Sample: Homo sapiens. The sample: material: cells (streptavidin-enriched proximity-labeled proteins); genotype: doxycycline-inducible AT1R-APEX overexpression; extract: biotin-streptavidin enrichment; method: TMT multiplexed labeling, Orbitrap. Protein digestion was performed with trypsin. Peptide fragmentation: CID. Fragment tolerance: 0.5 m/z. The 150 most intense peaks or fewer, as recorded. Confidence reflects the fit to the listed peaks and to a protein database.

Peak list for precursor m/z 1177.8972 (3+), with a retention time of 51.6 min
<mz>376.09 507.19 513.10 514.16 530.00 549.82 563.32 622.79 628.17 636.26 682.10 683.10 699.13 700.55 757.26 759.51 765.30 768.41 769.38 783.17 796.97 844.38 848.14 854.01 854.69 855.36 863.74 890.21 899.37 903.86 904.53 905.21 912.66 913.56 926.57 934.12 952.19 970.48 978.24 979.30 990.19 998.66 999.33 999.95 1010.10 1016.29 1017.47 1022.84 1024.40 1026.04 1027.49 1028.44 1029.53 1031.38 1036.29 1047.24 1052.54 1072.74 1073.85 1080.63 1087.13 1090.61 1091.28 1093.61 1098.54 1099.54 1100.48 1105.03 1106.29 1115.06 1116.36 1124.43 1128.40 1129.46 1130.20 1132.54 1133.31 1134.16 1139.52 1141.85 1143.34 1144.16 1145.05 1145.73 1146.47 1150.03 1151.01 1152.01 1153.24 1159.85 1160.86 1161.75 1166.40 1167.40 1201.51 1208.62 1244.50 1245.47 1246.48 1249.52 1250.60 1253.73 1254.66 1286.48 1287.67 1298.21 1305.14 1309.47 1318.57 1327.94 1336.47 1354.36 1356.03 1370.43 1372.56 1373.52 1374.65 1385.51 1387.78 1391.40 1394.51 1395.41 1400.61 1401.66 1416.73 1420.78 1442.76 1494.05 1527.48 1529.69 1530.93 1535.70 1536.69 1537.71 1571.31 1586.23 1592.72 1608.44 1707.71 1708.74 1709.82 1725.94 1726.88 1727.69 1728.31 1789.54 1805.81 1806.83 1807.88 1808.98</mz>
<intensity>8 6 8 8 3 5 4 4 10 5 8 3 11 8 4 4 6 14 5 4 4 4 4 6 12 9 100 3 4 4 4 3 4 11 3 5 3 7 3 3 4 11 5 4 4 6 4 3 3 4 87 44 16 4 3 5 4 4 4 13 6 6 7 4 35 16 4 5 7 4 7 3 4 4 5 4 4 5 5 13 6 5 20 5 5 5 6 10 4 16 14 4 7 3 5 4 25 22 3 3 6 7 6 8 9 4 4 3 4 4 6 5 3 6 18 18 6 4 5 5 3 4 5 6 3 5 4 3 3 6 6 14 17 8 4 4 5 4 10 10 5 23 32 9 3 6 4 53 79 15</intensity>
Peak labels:
ion	m/z
y2	507.19
b4	628.17
y3	636.26
b5	757.26
b12^2	768.41
b6	844.38
b14^2	854.69
y13^2	863.74
y15^2	970.48
y6	1027.49
y6 13C	1028.44
y17^2	1080.63
y7	1098.54
y7 13C	1099.54
b20^2	1152.01
b10	1244.50
b10 13C	1245.47
b11	1372.56
b11 13C	1373.52
y10	1400.61
y11	1529.69
b12	1535.70
b13	1592.72
b14	1707.71
y13	1725.94
b15	1806.83
y14-NH3	1807.88
y14-NH3 13C	1808.98
Possible peptides:
  (+229.16)-SPVDESGDEVQYGDVPVENGMAPFFEMK(+229.16) (very strong, 99%)
Elemental formula: C150[13C]8H237N33[15N]2O52S2 | Intensity explained: 49% | Bond coverage: 16 of 27 | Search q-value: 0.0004 | Organism: Homo sapiens | Observed mass: 3530.670 Da | Order not shown by the fragments: S1-D4, G7-V10, P16-V17, N19-G20, P23-F25, M27-K28